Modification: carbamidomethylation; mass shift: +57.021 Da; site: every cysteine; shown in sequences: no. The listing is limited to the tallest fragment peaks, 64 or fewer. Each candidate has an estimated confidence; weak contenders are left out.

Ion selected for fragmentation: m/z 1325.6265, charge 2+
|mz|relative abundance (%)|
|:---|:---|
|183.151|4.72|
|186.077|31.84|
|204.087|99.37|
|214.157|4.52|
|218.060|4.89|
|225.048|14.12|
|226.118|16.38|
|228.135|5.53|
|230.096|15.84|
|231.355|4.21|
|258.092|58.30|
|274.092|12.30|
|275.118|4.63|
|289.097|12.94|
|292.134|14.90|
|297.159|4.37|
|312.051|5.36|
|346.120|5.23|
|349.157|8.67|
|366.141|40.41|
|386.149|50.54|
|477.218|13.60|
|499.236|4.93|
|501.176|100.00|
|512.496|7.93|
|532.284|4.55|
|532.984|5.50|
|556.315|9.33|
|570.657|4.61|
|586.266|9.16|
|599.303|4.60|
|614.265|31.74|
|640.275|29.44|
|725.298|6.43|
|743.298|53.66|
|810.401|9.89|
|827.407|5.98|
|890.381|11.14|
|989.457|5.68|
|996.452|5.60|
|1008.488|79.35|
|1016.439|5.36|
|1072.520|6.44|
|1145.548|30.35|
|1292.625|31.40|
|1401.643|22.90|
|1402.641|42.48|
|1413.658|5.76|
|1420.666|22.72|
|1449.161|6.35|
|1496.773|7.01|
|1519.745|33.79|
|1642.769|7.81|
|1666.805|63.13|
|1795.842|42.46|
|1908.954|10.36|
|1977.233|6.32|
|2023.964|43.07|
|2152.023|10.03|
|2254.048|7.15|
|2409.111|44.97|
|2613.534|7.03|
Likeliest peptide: AGLPCQDLEFVQFHPTGIYGAGCL
Match confidence: 0.99
Competing matches: -
Modifications: only the fixed ones
Precursor mass error: +1.1 ppm
Intensity explained: 65%
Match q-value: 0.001
Protein: Succinate dehydrogenase [ubiquinone] flavoprotein subunit, mitochondrial (Sdha, Q8K2B3)
Residues: 283-306
Precursor neutral mass: 2649.238 Da
Peptide ends: one end was not made by the enzyme
Annotation: 292.134 y2 | 349.157 y3 | 477.218 y5 | 640.275 y6 | 1008.488 y10 | 1145.548 y11 | 1292.625 y12 | 1420.666 y13 | 1519.745 y14 | 1666.805 y15 | 1795.842 y16 | 1908.954 y17 | 2023.964 y18 | 2152.023 y19 | 2409.111 y21 | 499.236 b5 | 1642.769 b14 | 1402.641 y13-H2O | 725.298 b7-NH3 | 214.157 a3 | 218.060 int GC | 228.135 int VQ | 230.096 int PC-CO | 258.092 int PC | 289.097 int CQ | 346.120 int GAGC | 386.149 int PCQ | 501.176 int PCQD | 614.265 int PCQDL

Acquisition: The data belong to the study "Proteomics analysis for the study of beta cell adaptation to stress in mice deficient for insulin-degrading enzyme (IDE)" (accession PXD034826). This one is from Mus musculus. Conditions of this sample: strain: NOD; material: pancreatic islets. Proteins were subjected to digestion with trypsin. The mass spectrometer used for acquisition was timsTOF. Fragments with a clear isotope pattern were recalculated as singly charged ions.